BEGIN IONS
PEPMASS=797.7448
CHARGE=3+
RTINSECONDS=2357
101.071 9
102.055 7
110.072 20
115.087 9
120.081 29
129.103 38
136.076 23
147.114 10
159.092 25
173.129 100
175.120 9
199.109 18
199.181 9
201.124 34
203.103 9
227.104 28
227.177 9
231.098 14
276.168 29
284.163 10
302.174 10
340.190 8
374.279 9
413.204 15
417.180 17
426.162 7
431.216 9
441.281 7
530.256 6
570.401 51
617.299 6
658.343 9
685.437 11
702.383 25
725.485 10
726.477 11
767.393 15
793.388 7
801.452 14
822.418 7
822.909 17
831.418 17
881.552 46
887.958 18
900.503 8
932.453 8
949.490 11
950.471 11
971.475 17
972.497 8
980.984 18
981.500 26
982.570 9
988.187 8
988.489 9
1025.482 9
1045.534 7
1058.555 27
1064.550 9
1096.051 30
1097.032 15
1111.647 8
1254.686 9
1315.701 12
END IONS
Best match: SITEWLQSMGM[Oxidation]ETPVDPVKVK - almost certain, 98%
PTMs: oxidation on M11
Formula: C105H171N25O34S2
Protein: Rubredoxin-oxygen oxidoreductase (roO, Q726B7)
Position in protein: 354-374
Measured neutral mass: 2390.213 Da
Residues the ladder does not order: S1-I2, S8-M9, G10-M11, E12-T13, P14-V15, P17-V18, K19-V20
Annotated peaks: 101.071 Imm-Q, 102.055 Imm-E, 129.103 y1-H2O, 147.114 y1, 159.092 Imm-W, 173.129 a2, 199.109 int. TP, 201.124 b2, 203.103 int. TE-CO, 231.098 int. TE, 284.163 b3-H2O, 302.174 b3, 374.279 y3, 413.204 b4-H2O, 417.180 int. TEW, 431.216 b4, 441.281 y8^2+, 570.401 y5, 617.299 b5, 658.343 y12^2+, 685.437 y6, 767.393 y14^2+, 822.418 y15-H2O^2+, 822.909 y15-NH3^2+, 831.418 y15^2+, 881.552 y8, 887.958 y16^2+, 972.497 y17-NH3^2+, 980.984 y17^2+, 1045.534 y18^2+, 1096.051 y19^2+, 1111.647 y10, 1315.701 y12

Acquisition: Species in the dataset: Nitratidesulfovibrio vulgaris str. Hildenborough and Methanococcus maripaludis S2. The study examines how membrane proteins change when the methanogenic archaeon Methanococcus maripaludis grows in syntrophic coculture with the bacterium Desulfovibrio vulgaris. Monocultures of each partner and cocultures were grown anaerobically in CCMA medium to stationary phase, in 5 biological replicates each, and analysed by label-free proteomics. Stationary-phase cells pelleted, washed, sonicated in Tris; 100 µg protein reduced, alkylated and trypsin-digested by protein aggregation capture; peptides analysed by EASY nanoLC1000 with Orbitrap Exploris 480 MS/MS, label-free. The digestion used trypsin. The fragmentation method was HCD, and the measurements were made on Orbitrap Exploris 480.